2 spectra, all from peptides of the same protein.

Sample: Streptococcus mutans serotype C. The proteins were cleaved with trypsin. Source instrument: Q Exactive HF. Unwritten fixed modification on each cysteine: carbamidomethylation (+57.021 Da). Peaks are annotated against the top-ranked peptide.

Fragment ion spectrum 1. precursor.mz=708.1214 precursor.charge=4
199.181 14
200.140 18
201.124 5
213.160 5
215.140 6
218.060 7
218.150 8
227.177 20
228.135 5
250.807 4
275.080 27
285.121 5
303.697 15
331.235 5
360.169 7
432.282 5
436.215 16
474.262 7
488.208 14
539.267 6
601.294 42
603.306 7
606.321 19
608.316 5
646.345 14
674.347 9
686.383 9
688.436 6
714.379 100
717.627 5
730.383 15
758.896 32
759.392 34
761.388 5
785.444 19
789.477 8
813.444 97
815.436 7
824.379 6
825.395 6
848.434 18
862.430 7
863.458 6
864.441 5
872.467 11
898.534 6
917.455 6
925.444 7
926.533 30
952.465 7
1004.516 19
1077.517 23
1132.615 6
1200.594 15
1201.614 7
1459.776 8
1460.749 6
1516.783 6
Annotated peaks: 199.181 (int. LI-28), 200.140 (y2-18), 201.124 (y2-17), 213.160 (int. IV), 215.140 (int. LT), 218.060 (int. CG), 218.150 (y2), 227.177 (int. LI), 228.135 (int. GGL), 275.080 (int. CGG), 331.235 (y3), 432.282 (y4), 488.208 (b4), 601.294 (b5), 686.383 (a6), 688.436 (y6), 714.379 (b6), 730.383 (y13^2+), 758.896 (y14^2+), 759.392 (y14^2+ M+1), 789.477 (y7), 813.444 (b7), 815.436 (y15^2+), 863.458 (y17-18^2+), 872.467 (y17^2+), 898.534 (a8), 926.533 (b8), 952.465 (y18^2+), 1132.615 (y10), 1200.594 (b11), 1459.776 (y13), 1516.783 (y14)
Best match: ERSDLIVLCGGLGPTEDDLTKQTLAK (confidence 0.99)

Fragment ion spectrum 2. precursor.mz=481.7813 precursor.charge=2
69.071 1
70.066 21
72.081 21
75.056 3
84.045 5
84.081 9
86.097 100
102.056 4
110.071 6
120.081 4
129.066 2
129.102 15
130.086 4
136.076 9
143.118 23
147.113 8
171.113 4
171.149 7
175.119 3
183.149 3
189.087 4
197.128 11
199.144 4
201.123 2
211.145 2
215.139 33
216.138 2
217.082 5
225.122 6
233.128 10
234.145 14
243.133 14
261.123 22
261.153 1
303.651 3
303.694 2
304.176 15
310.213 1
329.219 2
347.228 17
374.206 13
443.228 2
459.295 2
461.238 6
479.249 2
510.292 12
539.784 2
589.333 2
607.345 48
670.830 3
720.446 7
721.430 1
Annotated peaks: 70.066 (immonium P), 84.045 (immonium E-18), 84.081 (immonium K-17), 86.097 (immonium L/I), 102.056 (a1), 129.102 (y1-18), 130.086 (y1-17), 136.076 (immonium Y), 147.113 (y1), 183.149 (int. LP-28), 201.123 (int. LS), 211.145 (int. LP), 215.139 (a2), 225.122 (b2-18), 233.128 (int. PY-28), 234.145 (y2), 243.133 (b2), 261.123 (int. PY), 304.176 (y5^2+), 329.219 (y3-18), 347.228 (y3), 374.206 (int. LPY), 461.238 (int. PYLS), 510.292 (y4), 589.333 (y5-18), 607.345 (y5)
Best match: ELLPYLSK (confidence 0.99)

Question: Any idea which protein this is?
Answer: Putative competence-damage inducible protein (cinA, Q8DRX2).

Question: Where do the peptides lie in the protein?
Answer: ERSDLIVLCGGLGPTEDDLTKQTLAK (58-83), ELLPYLSK (164-171).

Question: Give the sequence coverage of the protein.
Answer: 34 of 418 residues; coverage 8%.